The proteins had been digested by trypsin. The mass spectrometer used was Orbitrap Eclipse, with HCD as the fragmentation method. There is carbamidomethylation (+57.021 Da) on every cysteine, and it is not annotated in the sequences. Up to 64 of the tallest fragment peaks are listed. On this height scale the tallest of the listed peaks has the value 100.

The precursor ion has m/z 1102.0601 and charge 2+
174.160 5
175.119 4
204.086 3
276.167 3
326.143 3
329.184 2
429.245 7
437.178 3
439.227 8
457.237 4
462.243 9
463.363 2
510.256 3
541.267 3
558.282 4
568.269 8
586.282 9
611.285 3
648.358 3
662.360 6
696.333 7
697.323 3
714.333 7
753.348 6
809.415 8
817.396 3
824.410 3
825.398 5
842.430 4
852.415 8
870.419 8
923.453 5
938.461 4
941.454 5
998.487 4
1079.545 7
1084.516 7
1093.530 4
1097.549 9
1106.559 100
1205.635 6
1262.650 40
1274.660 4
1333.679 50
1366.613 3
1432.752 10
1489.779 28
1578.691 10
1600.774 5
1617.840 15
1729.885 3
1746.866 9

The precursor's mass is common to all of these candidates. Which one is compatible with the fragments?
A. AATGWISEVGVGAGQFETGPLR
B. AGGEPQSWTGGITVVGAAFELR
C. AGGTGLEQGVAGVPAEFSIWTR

AGGTGLEQGVAGVPAEFSIWTR (C).

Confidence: confident, 99%
Fragment assignments:
175.119,y1
276.167,y2
462.243,y3
662.360,y5
809.415,y6
938.461,y7
1106.559,y9
1205.635,y10
1262.650,y11
1333.679,y12
1432.752,y13
1489.779,y14
1617.840,y15
1746.866,y16
457.237,b6
586.282,b7
714.333,b8
870.419,b10
941.454,b11
998.487,b12
1097.549,b13
1729.885,y16-NH3
326.143,b5-H2O
439.227,b6-H2O
568.269,b7-H2O
696.333,b8-H2O
697.323,b8-NH3
753.348,b9-H2O
852.415,b10-H2O
923.453,b11-H2O
1079.545,b13-H2O
429.245,a6
558.282,a7
842.430,a10
1093.530,p-NH3++
329.184,GTGL internal